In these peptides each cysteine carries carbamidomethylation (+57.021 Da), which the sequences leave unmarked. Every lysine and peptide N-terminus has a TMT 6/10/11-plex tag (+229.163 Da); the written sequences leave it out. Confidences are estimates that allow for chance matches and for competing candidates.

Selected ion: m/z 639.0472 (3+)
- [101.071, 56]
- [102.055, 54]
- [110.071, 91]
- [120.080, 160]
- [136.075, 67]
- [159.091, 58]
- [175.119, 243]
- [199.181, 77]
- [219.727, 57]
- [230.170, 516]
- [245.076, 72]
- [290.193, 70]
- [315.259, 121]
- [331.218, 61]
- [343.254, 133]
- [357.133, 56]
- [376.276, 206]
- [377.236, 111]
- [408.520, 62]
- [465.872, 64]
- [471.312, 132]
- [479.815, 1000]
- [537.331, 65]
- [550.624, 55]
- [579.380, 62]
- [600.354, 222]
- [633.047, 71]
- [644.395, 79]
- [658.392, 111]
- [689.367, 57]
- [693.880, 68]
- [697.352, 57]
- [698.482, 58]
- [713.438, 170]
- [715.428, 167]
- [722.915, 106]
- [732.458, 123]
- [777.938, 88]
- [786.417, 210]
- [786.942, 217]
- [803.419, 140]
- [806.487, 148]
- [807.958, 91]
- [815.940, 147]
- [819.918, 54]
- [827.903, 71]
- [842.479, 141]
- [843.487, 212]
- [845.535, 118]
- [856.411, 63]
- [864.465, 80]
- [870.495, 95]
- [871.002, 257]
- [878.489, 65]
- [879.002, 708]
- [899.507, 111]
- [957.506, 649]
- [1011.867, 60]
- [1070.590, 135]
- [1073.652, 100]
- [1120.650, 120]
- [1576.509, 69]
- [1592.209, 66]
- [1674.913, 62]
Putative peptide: IQELEDLLAKER
Match confidence: 0.99
Elemental formula: C79[13C]8H149N19[15N]2O26
Calculated mass: 1914.1192 Da
Precursor mass error: +0.3 ppm
Bond coverage: 10 of 11
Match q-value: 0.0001
Species: Felis catus
Interpreted peaks: [(101.07, "immonium Q"), (102.06, "immonium E"), (175.12, "y1"), (230.17, "whole tag"), (245.08, "internal ED"), (315.26, "a1"), (343.25, "b1"), (471.31, "b2"), (479.82, "y6²⁺"), (537.33, "y7²⁺"), (600.35, "b3"), (633.05, "p-H2O³⁺"), (644.40, "y3-NH3"), (658.39, "y9²⁺"), (713.44, "b4"), (715.43, "y4-NH3"), (722.92, "y10²⁺"), (732.46, "y4"), (777.94, "y11-H2O²⁺"), (786.94, "y11²⁺"), (806.49, "b10²⁺"), (842.48, "b5"), (845.54, "y5"), (871.00, "b11²⁺"), (957.51, "b6"), (1070.59, "b7"), (1073.65, "y7")]

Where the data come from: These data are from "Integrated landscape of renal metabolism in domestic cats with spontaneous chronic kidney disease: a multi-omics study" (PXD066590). Source organism: Felis catus. Digestion: trypsin. For these measurements the instrument was Orbitrap Fusion Lumos.